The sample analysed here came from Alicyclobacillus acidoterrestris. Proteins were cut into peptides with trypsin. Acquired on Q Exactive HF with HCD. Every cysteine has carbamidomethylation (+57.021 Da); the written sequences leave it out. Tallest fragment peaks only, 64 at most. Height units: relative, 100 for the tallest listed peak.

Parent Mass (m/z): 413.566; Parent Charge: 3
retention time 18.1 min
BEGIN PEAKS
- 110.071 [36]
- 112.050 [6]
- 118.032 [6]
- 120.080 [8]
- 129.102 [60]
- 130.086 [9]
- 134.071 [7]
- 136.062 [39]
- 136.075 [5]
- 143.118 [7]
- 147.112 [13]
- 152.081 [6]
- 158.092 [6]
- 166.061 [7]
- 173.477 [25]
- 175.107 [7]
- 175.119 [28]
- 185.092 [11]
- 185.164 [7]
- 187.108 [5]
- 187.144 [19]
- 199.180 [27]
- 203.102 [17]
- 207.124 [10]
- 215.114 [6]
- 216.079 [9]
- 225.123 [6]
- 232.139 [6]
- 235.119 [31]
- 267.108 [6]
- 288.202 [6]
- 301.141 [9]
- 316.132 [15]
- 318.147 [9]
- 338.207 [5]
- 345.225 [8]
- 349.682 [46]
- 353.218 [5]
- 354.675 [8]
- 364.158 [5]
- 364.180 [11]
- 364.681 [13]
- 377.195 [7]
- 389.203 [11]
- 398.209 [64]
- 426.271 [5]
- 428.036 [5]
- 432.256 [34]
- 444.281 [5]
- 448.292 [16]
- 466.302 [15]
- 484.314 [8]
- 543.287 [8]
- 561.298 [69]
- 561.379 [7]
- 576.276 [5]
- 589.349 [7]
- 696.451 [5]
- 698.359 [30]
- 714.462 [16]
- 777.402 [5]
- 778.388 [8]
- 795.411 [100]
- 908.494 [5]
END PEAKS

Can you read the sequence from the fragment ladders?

The precursor is at m/z 413.566, its charge is 3+, and its neutral mass is 1237.676 Da.

From the C-terminus, the y series, with water plus one proton (19.018) as its origin:
y1 175.119: +156.101 = R
y2 232.139: +57.020 = G
y3 345.225: +113.086 = L/I
y4 432.256: +87.031 = S
y5 561.298: +129.042 = E
y6 698.359: +137.061 = H
y7 795.411: +97.052 = P
y8 908.494: +113.083 = L/I
The gap from the last y ion to the whole peptide (MH+) is 330.19, which corresponds to residues not identified by this step

These steps get as far as [gap 330.19]LPHESLGR, leaving the gaps open. L stands for leucine or isoleucine, which have the same mass.

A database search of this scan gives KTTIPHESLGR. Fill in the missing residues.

KTT weighs 330.190, for the gap of 330.19.
The whole peptide comes to 1237.678 Da, against 1237.676 measured.

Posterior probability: 99%
Fragment ions:
175.119: y1
232.139: y2
345.225: y3
432.256: y4
561.298: y5
698.359: y6
349.682: y6++
795.411: y7
398.209: y7++
908.494: y8
444.281: b4
158.092: y1-NH3
215.114: y2-NH3
543.287: y5-H2O
777.402: y7-H2O
778.388: y7-NH3
389.203: y7-H2O++
426.271: b4-H2O
175.107: internal TT-CO
185.092: internal TT-H2O
203.102: internal TT
207.124: internal PH-CO
235.119: internal PH
267.108: internal HE
110.071: Imm-H